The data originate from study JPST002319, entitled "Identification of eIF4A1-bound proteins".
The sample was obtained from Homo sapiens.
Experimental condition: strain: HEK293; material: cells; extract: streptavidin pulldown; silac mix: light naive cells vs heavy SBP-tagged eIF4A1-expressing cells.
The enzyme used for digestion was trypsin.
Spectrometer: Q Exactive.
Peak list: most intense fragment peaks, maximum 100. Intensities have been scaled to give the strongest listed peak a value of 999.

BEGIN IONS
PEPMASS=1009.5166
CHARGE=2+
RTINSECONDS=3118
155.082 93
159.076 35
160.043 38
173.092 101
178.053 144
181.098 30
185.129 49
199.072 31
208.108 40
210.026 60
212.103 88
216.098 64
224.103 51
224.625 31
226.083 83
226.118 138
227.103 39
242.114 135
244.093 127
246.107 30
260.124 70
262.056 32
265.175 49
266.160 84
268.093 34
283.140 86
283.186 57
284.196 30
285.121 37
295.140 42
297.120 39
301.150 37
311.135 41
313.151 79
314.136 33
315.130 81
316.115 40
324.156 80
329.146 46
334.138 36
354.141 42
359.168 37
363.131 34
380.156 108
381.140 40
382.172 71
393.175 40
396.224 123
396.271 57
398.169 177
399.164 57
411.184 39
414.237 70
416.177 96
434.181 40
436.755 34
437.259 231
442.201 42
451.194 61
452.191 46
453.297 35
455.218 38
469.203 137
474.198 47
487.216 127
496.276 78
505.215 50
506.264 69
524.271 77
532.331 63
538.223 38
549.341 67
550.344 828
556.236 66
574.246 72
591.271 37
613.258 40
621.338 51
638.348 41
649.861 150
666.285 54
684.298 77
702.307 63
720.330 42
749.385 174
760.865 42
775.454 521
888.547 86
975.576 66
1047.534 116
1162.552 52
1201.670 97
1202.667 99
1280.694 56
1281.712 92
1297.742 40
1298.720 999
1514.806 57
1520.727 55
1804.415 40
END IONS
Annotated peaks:
mz,ion
283.186,y2
396.271,y3
453.297,y4
550.344,y5
775.454,y7
888.547,y8
975.576,y9
1201.670,y11
1298.720,y12
649.861,y12²⁺
434.181,b5
265.175,y2-H2O
266.160,y2-NH3
1280.694,y12-H2O
1281.712,y12-NH3
244.093,b3-H2O
315.130,b4-H2O
416.177,b5-H2O
487.216,b6-H2O
574.246,b7-H2O
702.307,b8-H2O
155.082,internal PG
159.076,internal SA
173.092,internal AT
216.098,internal SQ
226.118,internal QP
227.103,internal PE
242.114,internal SAT-H2O
246.107,internal SSA
260.124,internal SAT
283.140,internal QPG
295.140,internal SQP-H2O
313.151,internal SQP
314.136,internal PES
324.156,internal PPE
396.224,internal QPGL
411.184,internal PPES
524.271,internal PPESL
621.338,internal PQPGLQ
1202.667,y11 M+1
Potential peptides:
1) SSSATASQPPESLPQPGLQK[Label:13C(6)15N(2)] (firm, 99%)
Modified residues: a heavy SILAC label on K20
Mass error: -1.0 ppm
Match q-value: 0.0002
Organism: Homo sapiens
Neutral mass: 2017.019 Da